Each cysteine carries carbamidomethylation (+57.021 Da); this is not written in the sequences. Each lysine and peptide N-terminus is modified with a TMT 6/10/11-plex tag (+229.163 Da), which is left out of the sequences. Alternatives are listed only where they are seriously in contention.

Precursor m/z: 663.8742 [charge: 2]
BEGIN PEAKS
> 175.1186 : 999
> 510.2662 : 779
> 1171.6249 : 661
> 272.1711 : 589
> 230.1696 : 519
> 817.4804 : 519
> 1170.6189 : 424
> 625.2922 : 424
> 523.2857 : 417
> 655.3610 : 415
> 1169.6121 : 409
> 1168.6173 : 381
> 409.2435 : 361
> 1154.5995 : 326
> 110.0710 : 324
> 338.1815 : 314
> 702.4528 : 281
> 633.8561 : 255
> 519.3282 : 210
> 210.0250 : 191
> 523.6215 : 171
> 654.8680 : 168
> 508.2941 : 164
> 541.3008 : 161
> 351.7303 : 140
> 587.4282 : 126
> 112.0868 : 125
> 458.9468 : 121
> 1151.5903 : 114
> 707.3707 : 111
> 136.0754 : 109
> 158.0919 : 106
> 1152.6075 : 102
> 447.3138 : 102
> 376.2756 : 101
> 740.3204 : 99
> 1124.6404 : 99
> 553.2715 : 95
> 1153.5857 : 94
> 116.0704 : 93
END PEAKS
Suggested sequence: KDDYTAR
P(correct): 0.99
Not ruled out: none found
Mods: only the fixed ones; Theoretical neutral mass: 1325.7345 Da; Precursor mass error: -0.5 ppm; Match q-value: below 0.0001
Identified fragments: 175.12 is y1, 510.27 is y4, 230.17 is tag ion, 817.48 is b3, 625.29 is y5, 655.36 is p-NH3²⁺, 702.45 is b2, 654.87 is p-H2O²⁺, 541.30 is b5²⁺, 587.43 is b1, 112.09 is Imm-R-NH3, 136.08 is Imm-Y, 158.09 is y1-NH3, 740.32 is y6

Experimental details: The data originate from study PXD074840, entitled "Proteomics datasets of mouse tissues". The sample was obtained from Mus musculus. Peptides were generated by digestion with trypsin. MS instrument: Orbitrap Exploris 240 | fragmentation: HCD.